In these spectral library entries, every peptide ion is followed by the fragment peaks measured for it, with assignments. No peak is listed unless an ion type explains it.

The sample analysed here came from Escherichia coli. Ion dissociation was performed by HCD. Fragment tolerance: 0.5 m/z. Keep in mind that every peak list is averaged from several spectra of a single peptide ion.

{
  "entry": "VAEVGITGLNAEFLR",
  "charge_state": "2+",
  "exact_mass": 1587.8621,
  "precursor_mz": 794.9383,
  "peak_mz": [1418.8, 1290.8, 1289.8, 1191.7, 1190.6, 1134.7, 1133.6, 1115.7, 1021.6, 1020.6, 919.5, 749.4, 435.3],
  "I": [42, 63, 183, 459, 875, 112, 230, 36, 383, 999, 548, 152, 77],
  "label": ["y13", "y12 isotope", "y12", "y11 isotope", "y11", "y10 isotope", "y10", "y10-H2O", "y9 isotope", "y9", "y8", "y6", "y3"]
}
Reliability: very strong, 99%